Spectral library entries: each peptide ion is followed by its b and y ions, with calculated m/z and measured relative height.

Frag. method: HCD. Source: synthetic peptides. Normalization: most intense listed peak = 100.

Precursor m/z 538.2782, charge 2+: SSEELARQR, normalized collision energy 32
175.071 (32) b2
175.119 (90) y1
265.662 (9) y4²⁺
303.178 (33) y2
304.114 (22) b3
322.204 (68) y5²⁺
386.725 (100) y6²⁺
433.157 (38) b4
451.246 (22) y7²⁺
459.279 (6) y3
494.762 (40) y8²⁺
772.442 (14) y6
773.379 (36) b7
901.437 (42) b8

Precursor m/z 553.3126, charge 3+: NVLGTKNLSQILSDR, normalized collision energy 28
175.119 (6) y1
214.119 (31) b2
290.146 (2) y2
327.203 (7) b3
377.178 (14) y3
490.262 (25) y4
587.333 (6) y10²⁺
603.346 (18) y5
637.857 (5) y11²⁺
666.367 (37) y12²⁺
722.910 (100) y13²⁺
727.410 (3) b7
731.405 (13) y6
818.437 (12) y7
840.494 (2) b8
927.526 (2) b9
931.521 (5) y8
1045.564 (12) y9
1055.584 (4) b10

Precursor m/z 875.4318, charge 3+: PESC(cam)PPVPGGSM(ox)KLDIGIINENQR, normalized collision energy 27
175.119 (12) y1
227.103 (66) b2
303.178 (9) y2
314.135 (44) b3
417.220 (9) y3
474.165 (88) b4
546.263 (3) y4
571.218 (16) b5
660.306 (31) y5
668.271 (3) b6
727.344 (3) b14²⁺
767.339 (72) b7
773.390 (38) y6
784.858 (12) b15²⁺
823.930 (12) y14²⁺
852.441 (6) y15²⁺
880.952 (6) y16²⁺
886.474 (12) y7
926.453 (3) b18²⁺
929.478 (97) y17²⁺
943.496 (78) y8
979.012 (3) y18²⁺
1027.539 (12) y19²⁺
1056.580 (34) y9
1076.065 (100) y20²⁺
1156.080 (9) y21²⁺
1171.607 (47) y10
1199.596 (12) y22²⁺
1264.118 (6) y23²⁺
1284.691 (16) y11
1857.949 (6) y17

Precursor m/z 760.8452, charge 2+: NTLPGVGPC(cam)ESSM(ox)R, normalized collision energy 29
175.119 (1) y1
216.098 (29) b2
329.182 (14) b3
441.676 (3) y7²⁺
470.187 (4) y8²⁺
496.218 (3) y4
519.721 (3) y9²⁺
548.232 (2) y10²⁺
582.325 (1) b6
596.758 (100) y11²⁺
625.261 (1) y5
653.300 (13) y12²⁺
882.344 (10) y7
939.366 (32) y8
1038.434 (3) y9
1095.456 (6) y10
1192.509 (71) y11
1305.593 (1) y12

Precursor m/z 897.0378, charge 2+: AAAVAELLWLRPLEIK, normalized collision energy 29
143.081 (10) b2
147.113 (27) y1
214.119 (49) b3
260.197 (38) y2
313.187 (32) b4
384.224 (13) b5
389.239 (5) y3
513.267 (31) b6
597.853 (3) b11²⁺
599.376 (47) y5
626.351 (41) b7
640.908 (4) y10²⁺
705.429 (12) y11²⁺
739.435 (28) b8
740.948 (17) y12²⁺
755.477 (47) y6
767.443 (3) b14²⁺
790.482 (22) y13²⁺
826.001 (26) y14²⁺
861.519 (8) y15²⁺
868.561 (46) y7
925.514 (14) b9
1038.598 (6) b10
1054.641 (100) y8
1167.725 (71) y9
1194.699 (51) b11
1280.809 (36) y10
1404.836 (6) b13
1409.851 (40) y11
1480.889 (59) y12
1533.879 (39) b14
1579.957 (5) y13
1646.963 (14) b15

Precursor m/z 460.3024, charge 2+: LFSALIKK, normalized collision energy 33
147.113 (13) y1
261.160 (19) b2
275.208 (39) y2
330.226 (2) y6²⁺
348.192 (3) b3
388.292 (17) y3
403.760 (7) y7²⁺
419.229 (13) b4
501.376 (10) y4
532.313 (4) b5
572.413 (14) y5
659.445 (100) y6
806.513 (37) y7

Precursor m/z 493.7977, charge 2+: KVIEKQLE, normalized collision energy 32
148.060 (45) y1
228.171 (28) b2
261.145 (45) y2
341.255 (17) b3
363.729 (7) b6²⁺
389.203 (17) y3
420.271 (21) b7²⁺
429.750 (3) y7²⁺
470.297 (28) b4
517.298 (59) y4
646.341 (45) y5
726.451 (28) b6
759.425 (100) y6
839.535 (7) b7
858.493 (38) y7

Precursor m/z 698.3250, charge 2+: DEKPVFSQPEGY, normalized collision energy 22
182.081 (7) y1
239.103 (20) y2
245.077 (4) b2
368.145 (2) y3
373.172 (7) b3
465.198 (100) y4
514.756 (2) b9²⁺
569.293 (13) b5
579.277 (5) b10²⁺
593.257 (7) y5
607.788 (8) b11²⁺
680.289 (9) y6
716.361 (15) b6
803.393 (7) b7
827.357 (8) y7
931.452 (59) b8
1023.478 (17) y9
1151.573 (3) y10
1157.547 (11) b10
1214.569 (4) b11

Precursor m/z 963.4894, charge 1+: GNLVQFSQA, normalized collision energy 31
172.072 (31) b2
218.114 (10) y2
285.156 (100) b3
305.146 (11) y3
384.224 (26) b4
452.214 (6) y4
512.283 (12) b5
580.273 (8) y5
659.351 (15) b6